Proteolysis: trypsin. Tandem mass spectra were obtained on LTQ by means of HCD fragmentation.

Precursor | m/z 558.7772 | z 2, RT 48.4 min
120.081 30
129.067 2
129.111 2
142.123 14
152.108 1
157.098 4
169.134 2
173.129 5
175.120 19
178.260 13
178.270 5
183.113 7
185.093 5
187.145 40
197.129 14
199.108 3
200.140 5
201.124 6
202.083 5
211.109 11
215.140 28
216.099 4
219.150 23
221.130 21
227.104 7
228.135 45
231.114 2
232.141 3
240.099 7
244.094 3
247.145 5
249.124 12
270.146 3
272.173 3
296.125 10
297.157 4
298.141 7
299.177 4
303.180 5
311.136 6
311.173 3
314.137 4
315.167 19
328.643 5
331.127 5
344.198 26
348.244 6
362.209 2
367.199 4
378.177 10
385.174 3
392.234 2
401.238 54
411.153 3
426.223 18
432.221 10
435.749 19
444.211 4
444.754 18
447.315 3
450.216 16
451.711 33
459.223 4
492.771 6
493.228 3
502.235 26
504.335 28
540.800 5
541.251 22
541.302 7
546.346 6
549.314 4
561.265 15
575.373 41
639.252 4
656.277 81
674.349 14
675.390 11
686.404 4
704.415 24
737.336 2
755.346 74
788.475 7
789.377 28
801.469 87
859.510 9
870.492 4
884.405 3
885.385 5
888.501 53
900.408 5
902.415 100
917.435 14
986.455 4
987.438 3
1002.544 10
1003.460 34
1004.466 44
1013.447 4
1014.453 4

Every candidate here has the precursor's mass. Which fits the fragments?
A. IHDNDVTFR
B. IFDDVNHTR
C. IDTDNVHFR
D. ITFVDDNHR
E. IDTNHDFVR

ITFVDDNHR, choice D.

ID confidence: secure
Fragment ions: 120.081: F immonium, 175.120: y1, 187.145: a2, 197.129: b2-H2O, 215.140: b2, 328.643: y5^2+, 344.198: b3-H2O, 362.209: b3, 378.177: y6^2+, 426.223: y3, 451.711: y7^2+, 493.228: y8-H2O^2+, 502.235: y8^2+, 541.251: y4, 639.252: y5-NH3, 656.277: y5, 737.336: y6-H2O, 755.346: y6, 884.405: y7-H2O, 885.385: y7-NH3, 902.415: y7, 1003.460: y8
Likely interfering peptide: ISQDLEEAGR/2 at m/z 559.28, with 201.124: b2, 232.141: y2, 303.180: y3, 432.221: y4, 444.211: b4, 561.265: y5, 674.349: y6, 789.377: y7, 917.435: y8, 1004.466: y9